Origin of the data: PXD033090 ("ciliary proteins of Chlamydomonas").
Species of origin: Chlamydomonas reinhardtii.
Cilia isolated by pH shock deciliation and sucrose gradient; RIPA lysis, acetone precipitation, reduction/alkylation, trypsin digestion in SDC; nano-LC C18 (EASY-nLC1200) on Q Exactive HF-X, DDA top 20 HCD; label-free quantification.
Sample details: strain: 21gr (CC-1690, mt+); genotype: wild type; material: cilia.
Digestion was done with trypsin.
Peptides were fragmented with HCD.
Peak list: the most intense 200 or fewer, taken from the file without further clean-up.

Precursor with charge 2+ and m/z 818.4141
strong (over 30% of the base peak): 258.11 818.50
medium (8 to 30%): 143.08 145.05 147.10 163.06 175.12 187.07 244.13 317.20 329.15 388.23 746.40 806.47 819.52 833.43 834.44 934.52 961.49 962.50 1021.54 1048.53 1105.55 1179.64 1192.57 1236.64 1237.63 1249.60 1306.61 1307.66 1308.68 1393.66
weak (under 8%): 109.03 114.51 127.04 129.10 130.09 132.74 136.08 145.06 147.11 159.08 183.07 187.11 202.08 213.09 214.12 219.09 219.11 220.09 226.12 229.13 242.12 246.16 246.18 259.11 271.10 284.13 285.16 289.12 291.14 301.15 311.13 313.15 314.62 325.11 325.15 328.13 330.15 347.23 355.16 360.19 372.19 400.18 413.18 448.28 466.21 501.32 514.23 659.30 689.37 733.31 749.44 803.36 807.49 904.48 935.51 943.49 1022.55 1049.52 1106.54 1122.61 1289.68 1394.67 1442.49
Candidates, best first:
  DAAAAGGTSGAGSTLTTVK (prob. 0.99)
PTMs: none
Calculated monoisotopic mass: 1634.8111 Da
Mass error: +1.5 ppm
Share of listed intensity explained: 34%
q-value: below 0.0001
Protein match: Heterokaryon incompatibility domain-containing protein (CHLRE_05g245500v5, A0A2K3DS71)
Residues whose order the peaks leave open: D1-A2, G10-A11, S13-L15
Matched peaks:
| m/z | ion |
|---|---|
| 258.11 | b3 |
| 329.15 | b4 |
| 187.07 | b2 |
| 1236.64 | y14 |
| 1307.66 | y15 |
| 1021.54 | y11 |
| 934.52 | y10 |
| 1308.68 | y15 M+1 |
| 1179.64 | y13 |
| 806.47 | y8 |
| 400.18 | b5 |
| 159.08 | a2 |
| 448.28 | y4 |
| 259.11 | b3 M+1 |
| 347.23 | y3 |
| 1022.55 | y11 M+1 |
| 514.23 | b7 |
| 147.11 | y1 |
| 1122.61 | y12 |
| 311.13 | b4-H2O |
| 301.15 | a4 |
| 330.15 | b4 M+1 |
| 1289.68 | y15-H2O |
| 129.10 | y1-H2O |
| 130.09 | y1-NH3 |
| 372.19 | a5 |
| 246.18 | y2 |
| 749.44 | y7 |
| 214.12 | internal AAA |
| 285.16 | internal AAAA |
Likely interfering peptide: SGVSGGSGSGASGGMLAAAR (2+, m/z 818.89): b2 145.06, y1 175.12, b3 244.13, y2 246.16, y3 317.20, y4 388.23, y5 501.32, b10 733.31, y8 746.40, y9 833.43, y11 961.49, y12 1048.53, y13 1105.55, y14 1192.57, y15 1249.60, y16 1306.61